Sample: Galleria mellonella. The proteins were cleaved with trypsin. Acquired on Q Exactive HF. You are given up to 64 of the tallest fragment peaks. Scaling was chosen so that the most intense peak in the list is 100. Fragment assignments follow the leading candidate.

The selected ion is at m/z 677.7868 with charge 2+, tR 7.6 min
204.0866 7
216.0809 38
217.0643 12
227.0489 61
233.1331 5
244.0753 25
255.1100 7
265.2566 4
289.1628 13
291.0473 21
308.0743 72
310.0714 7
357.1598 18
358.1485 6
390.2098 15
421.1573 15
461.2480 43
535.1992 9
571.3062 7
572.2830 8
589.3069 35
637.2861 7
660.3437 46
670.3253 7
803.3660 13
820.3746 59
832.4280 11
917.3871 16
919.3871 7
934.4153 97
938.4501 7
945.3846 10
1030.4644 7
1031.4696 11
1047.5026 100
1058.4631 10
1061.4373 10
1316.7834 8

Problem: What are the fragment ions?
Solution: 1047.5026 = y9 | 934.4153 = y8 | 308.0743 = b2 | 820.3746 = y7 | 660.3437 = y6 | 461.2480 = y4 | 589.3069 = y5 | 244.0753 = b2-64 | 357.1598 = b3-64 | 917.3871 = y8-17 | 421.1573 = b3 | 390.2098 = y3 | 289.1628 = y2 | 535.1992 = b4 | 572.2830 = y5-17

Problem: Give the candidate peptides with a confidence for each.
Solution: C[Carbamidomethyl]M[Oxidation]LNC[Carbamidomethyl]AQATNR [near certain, 99%]

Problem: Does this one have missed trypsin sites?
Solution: The peptide contains none.

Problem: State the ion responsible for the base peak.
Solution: Assignment for m/z 1047.5026: y9, i.e. the last 9 residues (LNCAQATNR), charge 1+.